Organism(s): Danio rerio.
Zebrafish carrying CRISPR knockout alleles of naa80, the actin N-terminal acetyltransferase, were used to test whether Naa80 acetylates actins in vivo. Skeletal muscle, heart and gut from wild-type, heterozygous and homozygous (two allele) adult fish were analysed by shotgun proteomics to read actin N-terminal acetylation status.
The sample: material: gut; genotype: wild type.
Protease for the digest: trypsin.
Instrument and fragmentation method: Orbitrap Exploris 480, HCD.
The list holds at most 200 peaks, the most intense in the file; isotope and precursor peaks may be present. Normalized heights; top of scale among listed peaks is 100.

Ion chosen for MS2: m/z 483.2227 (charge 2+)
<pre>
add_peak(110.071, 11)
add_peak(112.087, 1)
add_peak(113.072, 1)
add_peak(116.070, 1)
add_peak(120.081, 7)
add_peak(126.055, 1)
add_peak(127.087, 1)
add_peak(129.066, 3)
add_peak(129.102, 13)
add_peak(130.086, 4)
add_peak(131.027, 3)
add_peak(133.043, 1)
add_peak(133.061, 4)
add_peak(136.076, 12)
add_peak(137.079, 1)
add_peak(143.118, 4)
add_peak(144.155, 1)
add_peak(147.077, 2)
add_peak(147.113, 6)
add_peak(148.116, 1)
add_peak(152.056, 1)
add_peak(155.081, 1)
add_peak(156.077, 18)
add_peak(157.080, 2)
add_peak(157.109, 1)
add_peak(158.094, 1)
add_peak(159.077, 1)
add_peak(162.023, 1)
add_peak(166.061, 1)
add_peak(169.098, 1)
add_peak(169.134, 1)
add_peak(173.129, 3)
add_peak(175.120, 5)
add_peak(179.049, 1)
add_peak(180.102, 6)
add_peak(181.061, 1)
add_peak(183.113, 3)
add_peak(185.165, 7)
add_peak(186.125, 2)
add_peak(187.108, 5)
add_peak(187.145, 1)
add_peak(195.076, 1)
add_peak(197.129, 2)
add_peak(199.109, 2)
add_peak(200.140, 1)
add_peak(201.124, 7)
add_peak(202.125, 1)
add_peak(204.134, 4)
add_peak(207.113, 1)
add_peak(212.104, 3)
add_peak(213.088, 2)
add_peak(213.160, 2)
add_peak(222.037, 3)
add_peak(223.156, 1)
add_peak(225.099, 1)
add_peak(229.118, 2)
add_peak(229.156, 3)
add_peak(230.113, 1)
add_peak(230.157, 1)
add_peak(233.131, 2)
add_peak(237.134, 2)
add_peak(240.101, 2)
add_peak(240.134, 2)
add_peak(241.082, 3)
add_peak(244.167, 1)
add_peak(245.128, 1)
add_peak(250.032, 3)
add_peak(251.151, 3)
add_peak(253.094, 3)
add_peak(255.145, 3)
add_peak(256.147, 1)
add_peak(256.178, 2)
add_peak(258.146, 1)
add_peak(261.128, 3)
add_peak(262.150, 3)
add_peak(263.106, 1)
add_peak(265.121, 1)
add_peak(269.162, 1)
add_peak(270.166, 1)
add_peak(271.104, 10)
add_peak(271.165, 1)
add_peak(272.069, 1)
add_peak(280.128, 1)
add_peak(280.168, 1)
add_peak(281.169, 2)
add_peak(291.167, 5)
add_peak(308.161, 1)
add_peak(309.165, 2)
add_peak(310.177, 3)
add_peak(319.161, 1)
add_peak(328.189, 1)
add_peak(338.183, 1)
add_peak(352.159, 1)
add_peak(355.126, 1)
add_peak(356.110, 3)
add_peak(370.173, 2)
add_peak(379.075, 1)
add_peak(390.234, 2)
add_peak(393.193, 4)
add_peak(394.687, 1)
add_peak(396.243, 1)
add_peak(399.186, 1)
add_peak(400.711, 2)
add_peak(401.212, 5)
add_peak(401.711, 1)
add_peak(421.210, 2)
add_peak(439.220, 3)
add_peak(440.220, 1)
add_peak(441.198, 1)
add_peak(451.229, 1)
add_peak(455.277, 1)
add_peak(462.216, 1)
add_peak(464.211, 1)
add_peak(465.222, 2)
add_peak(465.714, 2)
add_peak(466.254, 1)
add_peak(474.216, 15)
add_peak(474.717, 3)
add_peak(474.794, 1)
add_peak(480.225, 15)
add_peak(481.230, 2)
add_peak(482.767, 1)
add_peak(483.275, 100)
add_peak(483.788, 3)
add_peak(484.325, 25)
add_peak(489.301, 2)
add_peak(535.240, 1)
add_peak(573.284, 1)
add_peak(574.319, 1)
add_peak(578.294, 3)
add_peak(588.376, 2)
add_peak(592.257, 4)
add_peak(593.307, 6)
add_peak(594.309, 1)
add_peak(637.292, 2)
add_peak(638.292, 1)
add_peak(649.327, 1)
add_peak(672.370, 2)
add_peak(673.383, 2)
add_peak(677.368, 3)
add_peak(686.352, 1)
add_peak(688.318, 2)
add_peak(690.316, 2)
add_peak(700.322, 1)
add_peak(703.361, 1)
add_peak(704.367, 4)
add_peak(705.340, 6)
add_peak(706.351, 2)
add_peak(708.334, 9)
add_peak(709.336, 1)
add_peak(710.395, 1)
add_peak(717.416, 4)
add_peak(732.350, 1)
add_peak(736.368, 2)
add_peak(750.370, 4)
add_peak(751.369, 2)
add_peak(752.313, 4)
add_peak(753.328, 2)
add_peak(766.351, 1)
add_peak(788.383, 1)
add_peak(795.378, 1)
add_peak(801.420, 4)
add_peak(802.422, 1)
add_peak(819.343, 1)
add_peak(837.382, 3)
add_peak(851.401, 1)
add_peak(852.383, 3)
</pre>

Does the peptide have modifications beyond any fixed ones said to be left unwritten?
The answer is no.

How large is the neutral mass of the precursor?
The value is 964.431 Da, the product of (m/z − 1.00728) and 2.

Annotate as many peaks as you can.
175.120 = y1, 262.150 = y2, 393.193 = y3, 480.225 = y4, 593.307 = y5, 708.334 = y6, 837.382 = y7, 157.109 = y1-H2O, 158.094 = y1-NH3, 245.128 = y2-NH3, 462.216 = y4-H2O, 690.316 = y6-H2O, 240.101 = b2-H2O, 241.082 = b2-NH3, 355.126 = b3-H2O, 356.110 = b3-NH3, 230.113 = a2, 474.216 = prec-H2O^2, 112.087 = imm R-NH3, 474.717 = prec-H2O^2 13C, 481.230 = y4 13C, 594.309 = y5 13C, 709.336 = y6 13C

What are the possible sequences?
QEDLSMSR
Reliability: 0.99

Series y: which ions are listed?
y1, y2, y3, y4, y5, y6 and y7.

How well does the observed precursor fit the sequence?
Against the calculated m/z of 483.2215, the error is +2.5 ppm.